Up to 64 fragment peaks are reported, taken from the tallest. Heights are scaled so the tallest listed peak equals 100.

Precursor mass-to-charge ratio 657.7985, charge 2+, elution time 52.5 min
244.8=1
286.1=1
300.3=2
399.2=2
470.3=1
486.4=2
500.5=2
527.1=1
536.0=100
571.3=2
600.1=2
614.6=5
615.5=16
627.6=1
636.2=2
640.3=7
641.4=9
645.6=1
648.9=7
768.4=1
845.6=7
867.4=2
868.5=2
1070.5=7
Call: DEPGAWEETFK(+6) (prob. 99%)
Molecular formula: C53[13C]6H81N13O21
Monoisotopic mass: 1313.5871 Da
Explained intensity: 72%
Cleavages seen: 3 of 10
Protein match: Neutral alpha-glucosidase AB (Ganab, Q8BHN3)
Taxon: Mus musculus
Observed mass: 1313.582 Da
Annotated peaks:
244.8=1 <unknown>
286.1=1 <unknown>
300.3=2 <y2+>
399.2=2 <unknown>
470.3=1 <unknown>
486.4=2 <unknown>
500.5=2 <unknown>
527.1=1 <unknown>
536.0=100 <y9++>
571.3=2 <unknown>
600.1=2 <unknown>
614.6=5 <unknown>
615.5=16 <unknown>
627.6=1 <unknown>
636.2=2 <unknown>
640.3=7 <unknown>
641.4=9 <y5-H2O+>
645.6=1 <unknown>
648.9=7 <prec-H2O++>
768.4=1 <unknown>
845.6=7 <y6+>
867.4=2 <unknown>
868.5=2 <unknown>
1070.5=7 <y9+>

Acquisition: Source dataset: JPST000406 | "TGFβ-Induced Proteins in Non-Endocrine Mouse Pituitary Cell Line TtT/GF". The sample was taken from Mus musculus. Experimental condition: strain: TtT/GF; material: cultured cells; silac mix: vehicle (light) and TGFβ (heavy); fraction: fraction 1. The protein sample was treated with trypsin for digestion. Recorded on LTQ Orbitrap. MS2 resolution: low (0.5 m/z tolerance).